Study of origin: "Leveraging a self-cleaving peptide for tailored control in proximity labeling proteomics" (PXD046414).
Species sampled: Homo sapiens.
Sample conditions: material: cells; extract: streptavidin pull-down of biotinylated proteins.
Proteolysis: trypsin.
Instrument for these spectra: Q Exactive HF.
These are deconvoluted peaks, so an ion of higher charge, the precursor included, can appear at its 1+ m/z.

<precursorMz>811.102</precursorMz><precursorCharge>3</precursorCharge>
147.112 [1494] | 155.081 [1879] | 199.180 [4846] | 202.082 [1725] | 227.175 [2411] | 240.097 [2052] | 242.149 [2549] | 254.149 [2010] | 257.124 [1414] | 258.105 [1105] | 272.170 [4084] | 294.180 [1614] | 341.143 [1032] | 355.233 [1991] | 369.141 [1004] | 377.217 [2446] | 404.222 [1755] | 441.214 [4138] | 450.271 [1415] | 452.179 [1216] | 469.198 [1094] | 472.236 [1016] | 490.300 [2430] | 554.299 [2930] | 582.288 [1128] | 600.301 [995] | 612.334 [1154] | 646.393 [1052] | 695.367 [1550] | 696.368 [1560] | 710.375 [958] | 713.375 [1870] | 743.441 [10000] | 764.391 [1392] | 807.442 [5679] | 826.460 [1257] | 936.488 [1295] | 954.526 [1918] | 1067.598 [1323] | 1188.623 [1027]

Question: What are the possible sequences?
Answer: IIQQETLQLINSNEPGVIM[+15.9949]FK
P(correct): 99%

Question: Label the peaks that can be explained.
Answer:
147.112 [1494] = y1 | 155.081 [1879] = internal-PG | 199.180 [4846] = a2 | 202.082 [1725] = internal-NS | 227.175 [2411] = b2 | 240.097 [2052] = internal-QE-18 | 242.149 [2549] = internal-IQ | 254.149 [2010] = internal-PGV | 257.124 [1414] = internal-QQ | 258.105 [1105] = internal-QE | 272.170 [4084] = none | 294.180 [1614] = y2 | 341.143 [1032] = internal-NEP | 355.233 [1991] = b3 | 369.141 [1004] = none | 377.217 [2446] = y3-64 | 404.222 [1755] = y7^2 | 441.214 [4138] = y3 | 450.271 [1415] = none | 452.179 [1216] = none | 469.198 [1094] = none | 472.236 [1016] = internal-QETL | 490.300 [2430] = y4-64 | 554.299 [2930] = y4 | 582.288 [1128] = none | 600.301 [995] = none | 612.334 [1154] = b5 | 646.393 [1052] = y6-64 | 695.367 [1550] = b6-18 | 696.368 [1560] = none | 710.375 [958] = none | 713.375 [1870] = b6 | 743.441 [10000] = y7-64 | 764.391 [1392] = none | 807.442 [5679] = y7 | 826.460 [1257] = b7 | 936.488 [1295] = y8 | 954.526 [1918] = b8 | 1067.598 [1323] = b9 | 1188.623 [1027] = none

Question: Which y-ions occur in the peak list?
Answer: y1, y2, y3, y4, y7 and y8.

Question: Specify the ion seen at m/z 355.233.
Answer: The identity of the m/z 355.233 peak is b3: the first 3 residues (IIQ), charge 1+.

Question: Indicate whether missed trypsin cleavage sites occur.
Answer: There are none.